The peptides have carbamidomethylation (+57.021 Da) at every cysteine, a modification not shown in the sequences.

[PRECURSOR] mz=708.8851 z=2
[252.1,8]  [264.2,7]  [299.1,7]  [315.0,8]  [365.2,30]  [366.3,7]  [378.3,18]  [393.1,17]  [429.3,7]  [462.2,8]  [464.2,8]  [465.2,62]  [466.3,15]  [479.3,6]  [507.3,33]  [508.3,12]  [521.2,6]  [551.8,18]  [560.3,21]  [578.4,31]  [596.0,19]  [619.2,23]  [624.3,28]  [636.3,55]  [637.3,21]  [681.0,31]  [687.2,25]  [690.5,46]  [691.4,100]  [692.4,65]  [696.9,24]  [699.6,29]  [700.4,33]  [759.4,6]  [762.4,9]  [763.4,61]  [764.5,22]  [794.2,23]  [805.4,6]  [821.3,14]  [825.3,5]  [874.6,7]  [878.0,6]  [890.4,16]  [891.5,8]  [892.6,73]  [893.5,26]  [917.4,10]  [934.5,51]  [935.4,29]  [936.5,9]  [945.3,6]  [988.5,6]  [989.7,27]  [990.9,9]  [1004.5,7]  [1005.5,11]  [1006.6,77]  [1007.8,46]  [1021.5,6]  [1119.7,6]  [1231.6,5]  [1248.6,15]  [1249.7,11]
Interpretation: EPALNEANLSNLK(+4)
Certainty: secure
Chemical formula: C60H97[2H]4N17O22; Calculated mass: 1415.7558 Da; Precursor mass error: -0.1 ppm; Share of listed intensity explained: 50%; Cleavages seen: 10 of 12; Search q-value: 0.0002; Protein match: Proteasome activator complex subunit 1 (PSME1, Q06323); Species: Homo sapiens; Measured neutral mass: 1415.756 Da; Order taken from the database: E1-P2, L12-K13
Fragment matches: 264.2 -> y2+; 378.3 -> y3+; 393.1 -> b4-H2O+; 465.2 -> y4+; 466.3 -> y4+ isotope; 507.3 -> b5-H2O+; 560.3 -> y10++ or y5-H2O+; 578.4 -> y5+; 596.0 -> y11++; 636.3 -> b6-H2O+; 692.4 -> y6+; 763.4 -> y7+; 764.5 -> y7+ isotope; 821.3 -> b8-H2O+; 874.6 -> y8-H2O+; 892.6 -> y8+; 893.5 -> y8+ isotope; 934.5 -> b9-H2O+; 988.5 -> y9-H2O+; 1006.6 -> y9+; 1021.5 -> b10-H2O+; 1119.7 -> y10+; 1248.6 -> b12-H2O+; 1249.7 -> b12-H2O+ isotope

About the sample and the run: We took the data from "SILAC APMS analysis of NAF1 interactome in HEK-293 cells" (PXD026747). The sample analysed here came from Homo sapiens. The sample: strain: Flp-In T-REx 293; material: cells; time: 3 h induction. Digest: trypsin. Acquired on LTQ Orbitrap Elite. MS2 resolution: low (0.5 m/z tolerance).